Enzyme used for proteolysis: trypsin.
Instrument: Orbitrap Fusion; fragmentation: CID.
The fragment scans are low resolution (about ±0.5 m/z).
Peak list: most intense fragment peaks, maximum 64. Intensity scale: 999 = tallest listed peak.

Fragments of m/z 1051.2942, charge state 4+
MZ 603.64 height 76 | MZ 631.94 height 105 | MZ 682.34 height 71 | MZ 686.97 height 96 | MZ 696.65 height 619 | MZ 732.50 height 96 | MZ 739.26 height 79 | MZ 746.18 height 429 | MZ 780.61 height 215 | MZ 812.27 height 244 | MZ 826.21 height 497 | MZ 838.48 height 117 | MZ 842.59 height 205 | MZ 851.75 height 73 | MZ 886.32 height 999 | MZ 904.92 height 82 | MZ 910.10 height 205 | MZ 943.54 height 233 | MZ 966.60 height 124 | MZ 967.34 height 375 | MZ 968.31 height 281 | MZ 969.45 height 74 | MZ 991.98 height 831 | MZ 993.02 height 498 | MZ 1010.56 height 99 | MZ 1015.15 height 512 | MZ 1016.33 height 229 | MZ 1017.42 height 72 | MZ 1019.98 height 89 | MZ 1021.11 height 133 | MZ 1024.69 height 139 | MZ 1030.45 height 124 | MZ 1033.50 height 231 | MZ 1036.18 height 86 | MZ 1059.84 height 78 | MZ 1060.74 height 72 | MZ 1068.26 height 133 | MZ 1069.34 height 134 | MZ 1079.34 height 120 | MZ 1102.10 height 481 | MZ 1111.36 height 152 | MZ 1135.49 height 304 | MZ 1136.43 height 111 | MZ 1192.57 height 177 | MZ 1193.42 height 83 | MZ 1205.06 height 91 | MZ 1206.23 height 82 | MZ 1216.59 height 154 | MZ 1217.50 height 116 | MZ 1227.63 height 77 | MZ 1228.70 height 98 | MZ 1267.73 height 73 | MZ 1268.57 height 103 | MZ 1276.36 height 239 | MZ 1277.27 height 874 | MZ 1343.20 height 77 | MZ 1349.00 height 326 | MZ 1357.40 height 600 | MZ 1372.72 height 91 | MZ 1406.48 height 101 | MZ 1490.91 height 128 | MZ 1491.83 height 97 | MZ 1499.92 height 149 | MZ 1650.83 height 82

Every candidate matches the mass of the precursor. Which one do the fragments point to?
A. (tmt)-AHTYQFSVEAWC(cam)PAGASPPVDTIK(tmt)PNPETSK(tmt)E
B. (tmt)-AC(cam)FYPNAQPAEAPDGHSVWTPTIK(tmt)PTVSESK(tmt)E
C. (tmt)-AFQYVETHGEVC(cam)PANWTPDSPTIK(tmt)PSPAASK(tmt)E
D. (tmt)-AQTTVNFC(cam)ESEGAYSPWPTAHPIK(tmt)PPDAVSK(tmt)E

(tmt)-AFQYVETHGEVC(cam)PANWTPDSPTIK(tmt)PSPAASK(tmt)E, option C.

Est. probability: 99%
Labelled peaks:
mz,ion
603.64,b8^2
631.94,b9^2
686.97,y9^2
696.65,b10^2
739.26,b4
746.18,b11^2
826.21,b12^2
838.48,b5
842.59,y12^2
851.75,y20^3
886.32,y13^2
904.92,y21^3
910.10,b14^2
943.54,y14^2
967.34,b6 or b15^2
991.98,y15^2
1059.84,b16^2
1079.34,y26^3
1135.49,y17^2
1192.57,y18^2
1216.59,b19^2
1267.73,y20-H2O^2
1372.72,y9
1406.48,y22^2
1650.83,b12